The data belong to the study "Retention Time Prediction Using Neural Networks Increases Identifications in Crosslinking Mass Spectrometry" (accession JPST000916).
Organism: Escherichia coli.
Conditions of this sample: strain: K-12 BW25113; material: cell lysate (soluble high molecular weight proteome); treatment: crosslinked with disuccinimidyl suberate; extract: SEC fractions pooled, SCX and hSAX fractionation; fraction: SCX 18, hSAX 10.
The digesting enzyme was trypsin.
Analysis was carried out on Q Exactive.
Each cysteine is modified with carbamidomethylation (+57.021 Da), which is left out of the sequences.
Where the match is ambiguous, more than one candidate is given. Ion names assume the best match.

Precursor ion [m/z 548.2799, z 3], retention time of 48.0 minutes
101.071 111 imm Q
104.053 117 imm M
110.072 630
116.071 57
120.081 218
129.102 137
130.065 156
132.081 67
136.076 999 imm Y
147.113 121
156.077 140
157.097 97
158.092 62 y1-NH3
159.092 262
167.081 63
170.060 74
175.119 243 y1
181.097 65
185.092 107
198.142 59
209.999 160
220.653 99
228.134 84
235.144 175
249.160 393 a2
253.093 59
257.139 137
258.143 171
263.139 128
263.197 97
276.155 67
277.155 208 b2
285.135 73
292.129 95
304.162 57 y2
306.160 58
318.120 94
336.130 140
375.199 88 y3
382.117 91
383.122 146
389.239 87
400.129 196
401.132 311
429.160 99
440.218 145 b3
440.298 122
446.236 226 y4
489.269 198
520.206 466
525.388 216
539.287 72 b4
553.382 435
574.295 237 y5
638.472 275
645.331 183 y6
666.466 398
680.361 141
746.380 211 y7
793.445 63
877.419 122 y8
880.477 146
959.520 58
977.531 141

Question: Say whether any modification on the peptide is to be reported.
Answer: No reportable modification.

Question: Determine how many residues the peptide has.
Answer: Its length is 14 residues.

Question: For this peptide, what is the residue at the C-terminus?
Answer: R = arginine.

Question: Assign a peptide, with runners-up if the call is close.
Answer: LYYVVQMTAQAAER (99%)